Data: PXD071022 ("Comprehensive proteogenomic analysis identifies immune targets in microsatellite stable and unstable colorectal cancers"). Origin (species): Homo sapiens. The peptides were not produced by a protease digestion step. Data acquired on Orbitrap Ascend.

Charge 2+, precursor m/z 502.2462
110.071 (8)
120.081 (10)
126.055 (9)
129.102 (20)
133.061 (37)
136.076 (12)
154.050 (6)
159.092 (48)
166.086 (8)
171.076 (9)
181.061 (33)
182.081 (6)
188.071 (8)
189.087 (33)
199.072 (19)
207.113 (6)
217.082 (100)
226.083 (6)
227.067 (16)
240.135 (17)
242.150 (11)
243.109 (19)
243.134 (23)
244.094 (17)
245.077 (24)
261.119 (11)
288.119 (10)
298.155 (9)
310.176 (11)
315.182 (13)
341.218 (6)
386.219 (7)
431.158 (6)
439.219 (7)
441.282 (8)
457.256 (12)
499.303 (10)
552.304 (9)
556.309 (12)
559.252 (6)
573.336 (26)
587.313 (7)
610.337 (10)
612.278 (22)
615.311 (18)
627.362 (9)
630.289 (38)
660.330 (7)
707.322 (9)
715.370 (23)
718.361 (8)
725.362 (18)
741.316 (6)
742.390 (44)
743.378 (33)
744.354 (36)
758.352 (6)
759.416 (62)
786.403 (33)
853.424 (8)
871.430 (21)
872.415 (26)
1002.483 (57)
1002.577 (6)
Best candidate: DEWKAIQN
Confidence in the match: 0.99
PTMs: none; Molecular formula: C44H66N12O15; Precursor error: +0.8 ppm; Share of listed intensity explained: 52%; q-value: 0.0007; Protein match: SERPINE1 mRNA-binding protein 1 (SERBP1, Q8NC51); Residues: 291-298; Protein's organism: Homo sapiens
Ion assignments: y1 = 133.061; imm W = 159.092; a2 = 217.082; b2-H2O = 227.067; internal IQ = 242.150; y2-H2O = 243.109; y2-NH3 = 244.094; b2 = 245.077; y2 = 261.119; internal WK = 315.182; internal WKA = 386.219; b3 = 431.158; internal KAIQ = 441.282; internal WKAI = 499.303; y5-NH3 = 556.309; b4 = 559.252; y5 = 573.336; b5-H2O = 612.278; b5 = 630.289; b6-H2O = 725.362; y6-NH3 = 742.390; b6 = 743.378; y6 = 759.416; b7-H2O = 853.424; b7 = 871.430